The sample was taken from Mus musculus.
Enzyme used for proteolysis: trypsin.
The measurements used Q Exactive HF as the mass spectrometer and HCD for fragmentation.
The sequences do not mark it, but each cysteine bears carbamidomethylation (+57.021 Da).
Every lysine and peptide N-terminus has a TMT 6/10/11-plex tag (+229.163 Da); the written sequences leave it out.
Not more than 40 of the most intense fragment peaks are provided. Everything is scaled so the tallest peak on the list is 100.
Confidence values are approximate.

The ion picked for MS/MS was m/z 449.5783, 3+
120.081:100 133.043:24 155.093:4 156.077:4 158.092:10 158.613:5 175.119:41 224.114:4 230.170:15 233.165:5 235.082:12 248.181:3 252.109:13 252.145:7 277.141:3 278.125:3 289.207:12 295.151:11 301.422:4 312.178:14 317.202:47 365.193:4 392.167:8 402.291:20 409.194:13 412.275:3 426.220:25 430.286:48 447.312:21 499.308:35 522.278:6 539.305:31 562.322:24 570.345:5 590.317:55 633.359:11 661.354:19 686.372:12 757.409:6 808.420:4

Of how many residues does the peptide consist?
Residues: 9.

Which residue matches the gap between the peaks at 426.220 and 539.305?
For a gap of 113.085, the match is leucine or isoleucine (L/I), with residue mass 113.084.

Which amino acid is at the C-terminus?
The residue is arginine (R).

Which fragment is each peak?
120.081 → imm. F
133.043 → imm. C(cam)
158.092 → y1-NH3
175.119 → y1
224.114 → internal NH-CO
230.170 → whole tag
252.109 → internal NH
289.207 → a1
295.151 → y2-NH3
312.178 → y2
317.202 → b1
365.193 → internal LNH
402.291 → a2
409.194 → y3-NH3
412.275 → b2-H2O
426.220 → y3
430.286 → b2
522.278 → y4-NH3
539.305 → y4
562.322 → a3
590.317 → b3
633.359 → a4
661.354 → b4
686.372 → y5
757.409 → y6
808.420 → b5

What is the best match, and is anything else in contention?
SLCAFLNHR
Est. probability: 0.99

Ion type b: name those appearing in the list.
b1, b2, b3, b4 and b5.

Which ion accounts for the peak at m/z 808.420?
The m/z 808.420 peak is b5, meaning the first 5 residues (SLCAF), charge 1+.